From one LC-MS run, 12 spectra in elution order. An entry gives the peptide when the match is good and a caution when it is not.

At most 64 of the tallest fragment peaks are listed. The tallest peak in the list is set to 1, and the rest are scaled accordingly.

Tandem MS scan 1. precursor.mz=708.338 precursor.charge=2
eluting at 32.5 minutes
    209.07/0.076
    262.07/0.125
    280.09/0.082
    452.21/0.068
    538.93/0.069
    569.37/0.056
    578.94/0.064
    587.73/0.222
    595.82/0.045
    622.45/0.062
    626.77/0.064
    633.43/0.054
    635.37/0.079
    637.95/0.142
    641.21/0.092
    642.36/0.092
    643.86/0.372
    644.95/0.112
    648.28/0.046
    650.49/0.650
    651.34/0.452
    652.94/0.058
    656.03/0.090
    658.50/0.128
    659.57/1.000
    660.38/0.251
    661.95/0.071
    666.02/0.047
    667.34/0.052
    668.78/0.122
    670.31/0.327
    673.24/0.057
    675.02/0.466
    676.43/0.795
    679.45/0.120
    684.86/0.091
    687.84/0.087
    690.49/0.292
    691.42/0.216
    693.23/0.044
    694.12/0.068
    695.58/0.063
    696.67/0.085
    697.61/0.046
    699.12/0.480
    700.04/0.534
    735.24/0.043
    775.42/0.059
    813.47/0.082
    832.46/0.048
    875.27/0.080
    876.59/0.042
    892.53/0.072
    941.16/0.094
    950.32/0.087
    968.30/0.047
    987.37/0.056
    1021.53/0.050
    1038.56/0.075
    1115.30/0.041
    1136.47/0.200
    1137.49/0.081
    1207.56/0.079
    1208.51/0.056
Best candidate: HAAPAPS(+79.97)AKSSPSK, probability 0.65 or HAAPAPSAKSS(+79.97)PSK, probability 0.20 or HAAPAPSAKS(+79.97)SPSK, probability 0.10
Fragment assignments for the leading candidate: [(659.57, "p-H3PO4 2+"), (699.12, "p-H2O 2+"), (1136.47, "y(11)"), (262.07, "b(3)-H2O"), (950.32, "y(9)-H2O"), (813.47, "b(9)-H3PO4"), (280.09, "b(3)"), (1137.49, "y(11) isotope"), (1207.56, "y(12)"), (209.07, "b(2)"), (1038.56, "y(11)-H3PO4"), (1208.51, "y(12) isotope"), (987.37, "b(11)-H3PO4"), (633.43, "y(6)"), (1021.53, "y(10)-H2O"), (968.30, "y(9)")]

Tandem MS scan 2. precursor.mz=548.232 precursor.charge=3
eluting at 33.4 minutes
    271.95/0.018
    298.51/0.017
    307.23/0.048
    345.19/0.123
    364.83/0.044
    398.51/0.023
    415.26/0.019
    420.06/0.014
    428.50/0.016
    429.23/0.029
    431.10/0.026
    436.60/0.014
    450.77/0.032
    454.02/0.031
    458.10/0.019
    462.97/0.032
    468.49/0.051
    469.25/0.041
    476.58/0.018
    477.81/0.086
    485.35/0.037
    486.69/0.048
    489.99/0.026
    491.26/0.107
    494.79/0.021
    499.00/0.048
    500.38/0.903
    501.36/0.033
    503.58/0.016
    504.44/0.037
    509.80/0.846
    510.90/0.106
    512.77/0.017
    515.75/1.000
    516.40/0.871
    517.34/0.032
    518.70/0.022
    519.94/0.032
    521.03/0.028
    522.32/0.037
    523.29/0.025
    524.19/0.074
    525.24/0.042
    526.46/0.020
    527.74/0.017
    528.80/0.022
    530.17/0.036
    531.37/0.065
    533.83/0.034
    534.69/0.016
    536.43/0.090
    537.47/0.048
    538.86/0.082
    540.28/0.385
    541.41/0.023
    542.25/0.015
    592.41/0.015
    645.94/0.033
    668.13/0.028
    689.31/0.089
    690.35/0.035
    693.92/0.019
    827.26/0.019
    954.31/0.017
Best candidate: SGSREQAGT(+79.97)PASDGSR, probability 0.70 or S(+79.97)GSREQAGTPASDGSR, probability 0.10 or SGS(+79.97)REQAGTPASDGSR, probability 0.10
Fragment assignments for the leading candidate: [(515.75, "p-H3PO4 3+"), (345.19, "y(7) 2+"), (689.31, "y(7)"), (477.81, "b(9) 2+"), (690.35, "y(7) isotope"), (450.77, "y(10)-H3PO4 2+")]

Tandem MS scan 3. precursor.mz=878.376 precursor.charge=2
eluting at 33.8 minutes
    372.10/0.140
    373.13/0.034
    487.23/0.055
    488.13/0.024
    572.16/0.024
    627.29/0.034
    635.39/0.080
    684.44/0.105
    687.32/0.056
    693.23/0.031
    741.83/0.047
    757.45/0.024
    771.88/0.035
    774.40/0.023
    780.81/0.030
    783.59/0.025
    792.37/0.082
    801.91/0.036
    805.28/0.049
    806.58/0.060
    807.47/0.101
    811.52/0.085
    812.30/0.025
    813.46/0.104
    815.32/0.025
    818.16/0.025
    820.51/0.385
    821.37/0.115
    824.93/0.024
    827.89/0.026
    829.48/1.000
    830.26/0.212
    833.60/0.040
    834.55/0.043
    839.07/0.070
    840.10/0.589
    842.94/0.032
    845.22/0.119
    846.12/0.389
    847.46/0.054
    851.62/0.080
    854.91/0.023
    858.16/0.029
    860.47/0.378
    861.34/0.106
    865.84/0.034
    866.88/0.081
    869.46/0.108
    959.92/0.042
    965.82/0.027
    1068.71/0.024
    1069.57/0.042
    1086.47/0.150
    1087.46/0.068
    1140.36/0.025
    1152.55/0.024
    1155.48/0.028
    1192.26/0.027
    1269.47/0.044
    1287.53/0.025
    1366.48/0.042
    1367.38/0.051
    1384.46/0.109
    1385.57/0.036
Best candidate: ATTDNS(+79.97)PSSKAEDGPAK, probability 0.95
Fragment assignments: [(829.48, "p-H3PO4 2+"), (1086.47, "y(11)"), (372.10, "y(4)"), (1384.46, "b(13)"), (869.46, "p-H2O 2+"), (684.44, "y(13) 2+"), (792.37, "y(15) 2+"), (635.39, "y(13)-H3PO4 2+ or b(12) 2+"), (1087.46, "y(11) isotope"), (687.32, "y(7)"), (487.23, "y(5)"), (741.83, "y(14) 2+"), (1366.48, "b(13)-H2O"), (1385.57, "b(13) isotope"), (373.13, "y(4) isotope"), (1155.48, "y(12)-H3PO4"), (1140.36, "b(11)"), (815.32, "y(8)"), (488.13, "y(5) isotope"), (572.16, "b(6)-H3PO4")]

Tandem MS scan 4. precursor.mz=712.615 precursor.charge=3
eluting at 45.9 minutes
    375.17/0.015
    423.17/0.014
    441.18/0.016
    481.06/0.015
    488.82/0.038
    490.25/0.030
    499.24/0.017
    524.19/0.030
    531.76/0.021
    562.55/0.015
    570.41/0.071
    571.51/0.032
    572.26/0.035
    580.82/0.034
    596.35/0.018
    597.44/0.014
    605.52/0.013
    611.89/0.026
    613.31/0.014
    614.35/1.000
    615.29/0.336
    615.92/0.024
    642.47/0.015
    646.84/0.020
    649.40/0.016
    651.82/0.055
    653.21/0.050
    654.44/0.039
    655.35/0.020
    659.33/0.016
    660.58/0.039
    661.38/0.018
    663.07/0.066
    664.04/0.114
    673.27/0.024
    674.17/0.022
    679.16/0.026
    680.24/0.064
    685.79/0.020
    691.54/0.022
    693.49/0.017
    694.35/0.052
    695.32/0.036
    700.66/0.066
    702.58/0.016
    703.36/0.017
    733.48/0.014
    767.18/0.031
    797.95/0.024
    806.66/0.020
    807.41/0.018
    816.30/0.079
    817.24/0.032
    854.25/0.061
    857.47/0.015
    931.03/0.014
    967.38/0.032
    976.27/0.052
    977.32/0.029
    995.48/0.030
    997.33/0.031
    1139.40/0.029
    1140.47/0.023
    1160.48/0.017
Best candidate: TTRS(+79.97)PDTSAYC(+57.02)YETM(+15.99)EK, probability 0.75 or TTRSPDT(+79.97)SAYC(+57.02)YETM(+15.99)EK, probability 0.10 or TTRSPDTS(+79.97)AYC(+57.02)YETM(+15.99)EK, probability 0.05
Fragment assignments for the leading candidate: [(664.04, "b(16) 3+"), (816.30, "y(6)"), (570.41, "y(8) 2+"), (976.27, "y(7)"), (653.21, "y(5)"), (580.82, "b(10) 2+"), (817.24, "y(6) isotope"), (967.38, "y(15) 2+"), (997.33, "b(9)"), (995.48, "b(16) 2+"), (524.19, "y(4)"), (977.32, "y(7) isotope"), (1139.40, "y(8)"), (611.89, "b(11)-H3PO4 2+"), (1140.47, "y(8) isotope"), (531.76, "b(10)-H3PO4 2+")]

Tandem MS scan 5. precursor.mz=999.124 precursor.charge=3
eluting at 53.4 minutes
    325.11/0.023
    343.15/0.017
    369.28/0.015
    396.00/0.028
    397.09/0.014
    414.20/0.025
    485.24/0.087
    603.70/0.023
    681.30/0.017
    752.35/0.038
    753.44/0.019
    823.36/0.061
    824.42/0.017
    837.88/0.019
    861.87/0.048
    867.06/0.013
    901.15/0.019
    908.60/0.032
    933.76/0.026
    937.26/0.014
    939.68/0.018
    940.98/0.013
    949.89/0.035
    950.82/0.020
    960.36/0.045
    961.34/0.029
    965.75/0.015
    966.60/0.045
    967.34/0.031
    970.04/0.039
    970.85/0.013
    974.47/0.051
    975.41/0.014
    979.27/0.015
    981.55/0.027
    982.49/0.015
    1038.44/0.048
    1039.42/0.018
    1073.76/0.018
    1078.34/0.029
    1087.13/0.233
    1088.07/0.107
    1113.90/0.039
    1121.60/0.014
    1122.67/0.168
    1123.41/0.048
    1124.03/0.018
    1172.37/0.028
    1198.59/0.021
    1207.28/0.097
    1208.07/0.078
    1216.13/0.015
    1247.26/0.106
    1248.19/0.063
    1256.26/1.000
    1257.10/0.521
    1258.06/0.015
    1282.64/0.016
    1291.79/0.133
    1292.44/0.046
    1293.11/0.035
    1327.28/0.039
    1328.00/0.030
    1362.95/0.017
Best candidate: AEAAAAPAVAPGPAQPGHVS(+79.97)PTPATTS(+79.97)PGEK, probability 0.75 or AEAAAAPAVAPGPAQPGHVS(+79.97)PTPATT(+79.97)SPGEK, probability 0.10 or AEAAAAPAVAPGPAQPGHVS(+79.97)PTPAT(+79.97)TSPGEK, probability 0.05
Fragment assignments for the leading candidate: [(1256.26, "y(25) 2+"), (1087.13, "y(21) 2+"), (1122.67, "y(22) 2+"), (1291.79, "y(26) 2+"), (1247.26, "y(25)-H2O 2+"), (1207.28, "y(25)-H3PO4 2+ or y(24) 2+"), (485.24, "b(6)"), (823.36, "b(10)"), (861.87, "y(16) 2+"), (1327.28, "y(27) 2+"), (752.35, "b(9)"), (967.34, "y(9)"), (414.20, "b(5)"), (325.11, "b(4)-H2O"), (1198.59, "y(24)-H2O 2+"), (753.44, "b(9) isotope"), (824.42, "b(10) isotope")]

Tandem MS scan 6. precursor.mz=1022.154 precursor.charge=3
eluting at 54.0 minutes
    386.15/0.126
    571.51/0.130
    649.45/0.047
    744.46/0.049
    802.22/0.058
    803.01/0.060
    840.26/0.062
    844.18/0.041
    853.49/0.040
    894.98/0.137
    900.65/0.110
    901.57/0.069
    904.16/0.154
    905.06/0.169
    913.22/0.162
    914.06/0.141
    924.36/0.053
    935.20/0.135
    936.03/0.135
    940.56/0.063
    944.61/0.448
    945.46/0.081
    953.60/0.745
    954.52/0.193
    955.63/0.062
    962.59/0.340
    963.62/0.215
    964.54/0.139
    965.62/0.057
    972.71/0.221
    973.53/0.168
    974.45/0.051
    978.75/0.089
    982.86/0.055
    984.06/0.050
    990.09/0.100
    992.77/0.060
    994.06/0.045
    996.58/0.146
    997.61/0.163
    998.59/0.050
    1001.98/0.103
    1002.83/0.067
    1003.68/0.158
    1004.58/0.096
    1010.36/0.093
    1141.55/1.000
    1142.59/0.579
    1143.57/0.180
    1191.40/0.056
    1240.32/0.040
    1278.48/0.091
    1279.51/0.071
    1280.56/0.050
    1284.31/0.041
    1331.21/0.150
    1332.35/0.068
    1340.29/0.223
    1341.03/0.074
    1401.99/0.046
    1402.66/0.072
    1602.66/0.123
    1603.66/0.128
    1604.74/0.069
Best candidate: SAT(+79.97)PATDGRATPATEESTVPATQSSALPAAK, probability 0.40 or S(+79.97)ATPATDGRATPATEESTVPATQSSALPAAK, probability 0.25 or SATPATDGRAT(+79.97)PATEESTVPATQSSALPAAK, probability 0.15 or SATPAT(+79.97)DGRATPATEESTVPATQSSALPAAK, probability 0.05
Fragment assignments for the leading candidate: [(1141.55, "y(12)"), (953.60, "b(19)-H2O 2+"), (962.59, "b(19) 2+"), (1340.29, "b(27) 2+"), (997.61, "b(21)-H3PO4 2+"), (913.22, "b(18) 2+"), (904.16, "b(18)-H2O 2+"), (1331.21, "b(27)-H2O 2+"), (571.51, "y(12) 2+"), (386.15, "y(4)"), (1001.98, "b(20)-H2O 2+"), (978.75, "y(20) 2+"), (744.46, "y(8)"), (844.18, "y(17) 2+")]

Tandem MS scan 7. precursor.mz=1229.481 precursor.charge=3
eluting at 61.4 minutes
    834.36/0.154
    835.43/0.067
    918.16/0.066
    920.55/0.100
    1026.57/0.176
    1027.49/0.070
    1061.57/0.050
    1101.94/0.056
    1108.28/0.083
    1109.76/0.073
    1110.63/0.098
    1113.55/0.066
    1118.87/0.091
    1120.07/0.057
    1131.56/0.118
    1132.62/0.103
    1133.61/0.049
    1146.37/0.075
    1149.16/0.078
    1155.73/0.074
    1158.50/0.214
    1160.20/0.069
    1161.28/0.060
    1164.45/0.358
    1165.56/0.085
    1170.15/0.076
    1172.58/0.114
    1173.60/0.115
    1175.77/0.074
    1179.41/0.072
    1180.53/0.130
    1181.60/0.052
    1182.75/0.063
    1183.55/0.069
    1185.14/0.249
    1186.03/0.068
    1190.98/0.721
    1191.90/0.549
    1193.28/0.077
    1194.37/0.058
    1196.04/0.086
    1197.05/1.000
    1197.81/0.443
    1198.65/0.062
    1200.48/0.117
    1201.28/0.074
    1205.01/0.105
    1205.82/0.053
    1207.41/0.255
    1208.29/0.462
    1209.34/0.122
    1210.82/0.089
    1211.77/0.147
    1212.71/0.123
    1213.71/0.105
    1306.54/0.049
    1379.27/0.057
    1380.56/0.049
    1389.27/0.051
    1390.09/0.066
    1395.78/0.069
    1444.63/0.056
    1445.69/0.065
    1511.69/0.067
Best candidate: GPSS(+79.97)QEDESGGLEDS(+79.97)PDRGAC(+57.02)STPEM(+15.99)PQFESVK, probability 0.30 or GPS(+79.97)SQEDESGGLEDS(+79.97)PDRGAC(+57.02)STPEM(+15.99)PQFESVK, probability 0.25 or GPSSQEDES(+79.97)GGLEDS(+79.97)PDRGAC(+57.02)STPEM(+15.99)PQFESVK, probability 0.15 or GPSS(+79.97)QEDES(+79.97)GGLEDSPDRGAC(+57.02)STPEM(+15.99)PQFESVK, probability 0.10
Fragment assignments for the leading candidate: [(1197.05, "p-H3PO4 3+"), (1207.41, "y(10) or b(12)-NH3"), (1158.50, "y(20)-H2O 2+"), (1026.57, "y(18) 2+"), (834.36, "y(7)"), (920.55, "y(16) 2+"), (1146.37, "b(21) 2+"), (1395.78, "y(12)"), (835.43, "y(7) isotope"), (1389.27, "y(25) 2+")]

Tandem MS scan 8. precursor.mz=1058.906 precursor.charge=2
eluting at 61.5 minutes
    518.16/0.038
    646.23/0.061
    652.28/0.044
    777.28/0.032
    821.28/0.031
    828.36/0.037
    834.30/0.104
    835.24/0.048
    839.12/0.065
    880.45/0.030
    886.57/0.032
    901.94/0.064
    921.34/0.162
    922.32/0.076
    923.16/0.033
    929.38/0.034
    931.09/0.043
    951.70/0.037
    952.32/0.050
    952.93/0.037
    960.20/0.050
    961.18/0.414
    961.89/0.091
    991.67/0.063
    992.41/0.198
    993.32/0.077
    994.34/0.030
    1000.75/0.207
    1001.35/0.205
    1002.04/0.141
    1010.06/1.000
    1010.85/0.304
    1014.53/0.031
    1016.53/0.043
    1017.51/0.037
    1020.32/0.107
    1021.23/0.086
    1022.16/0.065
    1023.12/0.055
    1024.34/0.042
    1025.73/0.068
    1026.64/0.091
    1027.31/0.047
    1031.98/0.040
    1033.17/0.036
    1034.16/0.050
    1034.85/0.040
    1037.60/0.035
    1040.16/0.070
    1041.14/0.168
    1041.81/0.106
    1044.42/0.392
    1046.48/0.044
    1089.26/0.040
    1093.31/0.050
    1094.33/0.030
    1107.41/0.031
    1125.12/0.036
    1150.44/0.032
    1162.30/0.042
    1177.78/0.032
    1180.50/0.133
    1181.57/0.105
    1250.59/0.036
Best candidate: SATLS(+79.97)S(+79.97)TESTASGMQDEVR, probability 0.40 or SATLS(+79.97)ST(+79.97)ESTASGMQDEVR, probability 0.25 or SATLSS(+79.97)T(+79.97)ESTASGMQDEVR, probability 0.10 or S(+79.97)ATLSS(+79.97)TESTASGMQDEVR, probability 0.05
Fragment assignments for the leading candidate: [(1010.06, "p-H3PO4 2+"), (992.41, "y(9)"), (921.34, "y(8)"), (1180.50, "y(11)"), (1181.57, "y(11) isotope"), (834.30, "y(7)"), (993.32, "y(9) isotope"), (922.32, "y(8) isotope"), (646.23, "y(5)"), (1093.31, "y(10)"), (835.24, "y(7) isotope"), (1027.31, "b(10)-H3PO4"), (518.16, "y(4)"), (777.28, "y(6)"), (1107.41, "b(10)-H2O"), (1094.33, "y(10) isotope")]

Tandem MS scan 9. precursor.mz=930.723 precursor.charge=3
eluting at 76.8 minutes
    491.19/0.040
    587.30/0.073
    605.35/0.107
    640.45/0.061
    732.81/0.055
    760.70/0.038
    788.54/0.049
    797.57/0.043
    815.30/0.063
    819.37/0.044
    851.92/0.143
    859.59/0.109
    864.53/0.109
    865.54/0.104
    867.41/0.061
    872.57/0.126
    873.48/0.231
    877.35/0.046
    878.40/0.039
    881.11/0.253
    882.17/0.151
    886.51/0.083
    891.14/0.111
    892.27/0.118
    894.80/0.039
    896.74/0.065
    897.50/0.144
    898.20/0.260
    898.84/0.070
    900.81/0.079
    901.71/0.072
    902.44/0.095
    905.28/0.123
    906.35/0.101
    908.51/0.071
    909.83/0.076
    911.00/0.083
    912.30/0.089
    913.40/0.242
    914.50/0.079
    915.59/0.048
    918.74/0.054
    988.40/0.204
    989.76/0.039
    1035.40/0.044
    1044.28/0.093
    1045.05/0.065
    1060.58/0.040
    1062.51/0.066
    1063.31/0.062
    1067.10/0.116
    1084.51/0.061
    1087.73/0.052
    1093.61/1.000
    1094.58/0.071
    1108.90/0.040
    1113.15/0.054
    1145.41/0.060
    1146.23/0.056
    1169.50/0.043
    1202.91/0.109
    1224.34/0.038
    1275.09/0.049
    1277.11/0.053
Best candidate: GAIYSIPISEDGGGGS(+79.97)ST(+79.97)PEDPAEAPR, probability 0.30 or GAIYSIPISEDGGGGSS(+79.97)T(+79.97)PEDPAEAPR, probability 0.25 or GAIYSIPISEDGGGGS(+79.97)S(+79.97)TPEDPAEAPR, probability 0.15 or GAIYSIPIS(+79.97)EDGGGGSST(+79.97)PEDPAEAPR, probability 0.05
Fragment assignments for the leading candidate: [(1093.61, "y(21) 2+"), (898.20, "p-H3PO4 3+"), (988.40, "y(19) 2+"), (905.28, "b(18) 2+ or b(19)-H3PO4 2+"), (1067.10, "b(21)-H2O 2+"), (605.35, "b(6)"), (902.44, "b(9)"), (587.30, "b(6)-H2O"), (640.45, "y(6)"), (867.41, "y(8)-NH3"), (1145.41, "y(10)-NH3"), (1275.09, "y(24) 2+")]

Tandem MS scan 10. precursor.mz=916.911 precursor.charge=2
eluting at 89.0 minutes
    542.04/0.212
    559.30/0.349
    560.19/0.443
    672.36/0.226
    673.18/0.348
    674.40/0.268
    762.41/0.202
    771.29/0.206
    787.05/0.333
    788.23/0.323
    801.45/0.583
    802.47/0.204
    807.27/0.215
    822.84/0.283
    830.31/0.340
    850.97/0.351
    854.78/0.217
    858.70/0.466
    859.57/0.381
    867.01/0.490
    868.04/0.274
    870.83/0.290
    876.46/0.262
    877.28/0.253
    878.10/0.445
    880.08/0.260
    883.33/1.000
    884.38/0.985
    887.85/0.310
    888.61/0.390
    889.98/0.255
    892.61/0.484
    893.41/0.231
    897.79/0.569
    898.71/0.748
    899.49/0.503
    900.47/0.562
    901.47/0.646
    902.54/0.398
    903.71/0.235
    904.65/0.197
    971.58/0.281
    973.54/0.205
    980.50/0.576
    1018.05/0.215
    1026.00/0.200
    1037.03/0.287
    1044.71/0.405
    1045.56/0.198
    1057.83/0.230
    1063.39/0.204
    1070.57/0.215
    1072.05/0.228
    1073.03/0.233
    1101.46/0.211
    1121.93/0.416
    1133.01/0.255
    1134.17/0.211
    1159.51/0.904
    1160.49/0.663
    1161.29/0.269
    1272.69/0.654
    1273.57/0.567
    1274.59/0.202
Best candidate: DLKAMDSNGLSDPY(+79.97)VK, probability 0.65 or DLKAMDSNGLS(+79.97)DPYVK, probability 0.35
Fragment assignments for the leading candidate: [(1159.51, "y(10)"), (1160.49, "y(10) isotope"), (901.47, "y(7)"), (902.54, "y(7) isotope"), (559.30, "b(5)"), (771.29, "y(6)-NH3")]

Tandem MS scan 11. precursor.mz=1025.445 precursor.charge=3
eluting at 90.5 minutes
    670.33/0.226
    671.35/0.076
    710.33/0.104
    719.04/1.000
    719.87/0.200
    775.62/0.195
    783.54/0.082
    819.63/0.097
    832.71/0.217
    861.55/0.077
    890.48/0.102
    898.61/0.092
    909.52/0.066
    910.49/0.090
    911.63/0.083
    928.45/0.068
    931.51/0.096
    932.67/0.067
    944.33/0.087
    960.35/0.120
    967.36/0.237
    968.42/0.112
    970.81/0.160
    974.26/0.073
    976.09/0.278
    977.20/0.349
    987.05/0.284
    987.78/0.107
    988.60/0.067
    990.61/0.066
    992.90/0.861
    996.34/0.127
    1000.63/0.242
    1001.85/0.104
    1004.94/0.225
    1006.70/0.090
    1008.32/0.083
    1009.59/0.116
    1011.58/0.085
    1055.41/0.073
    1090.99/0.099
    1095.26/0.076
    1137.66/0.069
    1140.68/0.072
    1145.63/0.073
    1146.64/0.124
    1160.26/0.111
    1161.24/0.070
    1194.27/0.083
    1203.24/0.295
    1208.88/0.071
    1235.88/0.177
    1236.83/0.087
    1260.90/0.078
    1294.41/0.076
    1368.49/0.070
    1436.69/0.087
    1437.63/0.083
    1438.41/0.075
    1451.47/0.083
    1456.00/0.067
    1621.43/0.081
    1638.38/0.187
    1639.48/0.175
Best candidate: C(+57.02)YDS(+79.97)PPSS(+79.97)PEMNIPSLNNQLPVDAIR, probability 0.55 or C(+57.02)YDS(+79.97)PPS(+79.97)SPEMNIPSLNNQLPVDAIR, probability 0.15 or C(+57.02)YDSPPS(+79.97)S(+79.97)PEMNIPSLNNQLPVDAIR, probability 0.10
Fragment assignments for the leading candidate: [(719.04, "y(13) 2+"), (992.90, "p-H3PO4 3+"), (1203.24, "b(20) 2+"), (670.33, "y(6)"), (832.71, "y(15) 2+"), (775.62, "y(14) 2+"), (1638.38, "b(13)"), (1639.48, "b(13) isotope"), (1146.64, "b(19) 2+"), (819.63, "b(14)-H3PO4 2+ or b(13) 2+"), (1436.69, "y(13)"), (1437.63, "y(13) isotope"), (783.54, "y(7)"), (671.35, "y(6) isotope")]

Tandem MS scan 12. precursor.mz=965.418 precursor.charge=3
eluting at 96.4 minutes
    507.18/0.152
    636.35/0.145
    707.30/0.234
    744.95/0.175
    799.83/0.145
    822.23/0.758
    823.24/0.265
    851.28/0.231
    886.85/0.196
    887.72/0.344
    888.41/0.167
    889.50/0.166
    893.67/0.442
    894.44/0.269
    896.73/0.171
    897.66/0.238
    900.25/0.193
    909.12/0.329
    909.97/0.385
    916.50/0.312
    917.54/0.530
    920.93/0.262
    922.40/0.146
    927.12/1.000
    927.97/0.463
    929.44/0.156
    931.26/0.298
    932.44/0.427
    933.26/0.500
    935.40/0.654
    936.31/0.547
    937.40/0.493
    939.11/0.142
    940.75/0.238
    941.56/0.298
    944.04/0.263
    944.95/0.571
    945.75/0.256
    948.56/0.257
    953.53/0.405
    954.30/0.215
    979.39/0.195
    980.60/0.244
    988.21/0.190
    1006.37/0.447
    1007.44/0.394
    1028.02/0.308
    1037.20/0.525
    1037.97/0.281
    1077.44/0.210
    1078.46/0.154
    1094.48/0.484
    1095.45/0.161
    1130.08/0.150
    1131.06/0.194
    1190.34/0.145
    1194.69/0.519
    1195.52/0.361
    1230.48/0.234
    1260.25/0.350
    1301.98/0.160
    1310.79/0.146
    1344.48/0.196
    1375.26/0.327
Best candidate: SEPSS(+79.97)PDHGSSAIEQDLAALDAEMTQK, probability 0.40 or SEPSSPDHGSS(+79.97)AIEQDLAALDAEMTQK, probability 0.15 or SEPS(+79.97)SPDHGSSAIEQDLAALDAEMTQK, probability 0.15 or S(+79.97)EPSSPDHGSSAIEQDLAALDAEMTQK, probability 0.10
Fragment assignments for the leading candidate: [(822.23, "y(7)"), (935.40, "y(8)"), (944.95, "b(18) 2+"), (917.54, "y(17) 2+"), (1037.20, "b(20) 2+"), (1194.69, "b(23) 2+"), (933.26, "p-H3PO4 3+"), (1094.48, "b(21) 2+"), (1006.37, "y(9)"), (893.67, "y(25) 3+"), (1260.25, "b(24) 2+"), (931.26, "b(19)-H3PO4 2+"), (823.24, "y(7) isotope"), (980.60, "b(19) 2+ or y(19)-H2O 2+"), (707.30, "y(6)"), (1077.44, "y(10)"), (900.25, "b(17)-H2O 2+ or b(8)-NH3"), (988.21, "b(20)-H3PO4 2+ or y(9)-H2O"), (1078.46, "y(10) isotope"), (507.18, "y(4)"), (1130.08, "b(22) 2+"), (1310.79, "b(25) 2+"), (636.35, "y(5)"), (1190.34, "y(11)")]

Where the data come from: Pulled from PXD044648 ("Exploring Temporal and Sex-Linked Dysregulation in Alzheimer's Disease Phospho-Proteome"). Species of origin: Mus musculus. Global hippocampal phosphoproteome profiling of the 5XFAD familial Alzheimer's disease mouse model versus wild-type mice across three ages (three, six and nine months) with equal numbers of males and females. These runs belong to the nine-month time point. Sample details: material: hippocampus; time: 9 months of age; extract: TiO2-enriched phosphopeptides. The protease used was trypsin. Instrument = LTQ Orbitrap Elite; fragmentation = CID. Fragments were measured at unit resolution, so match them within 0.5 m/z.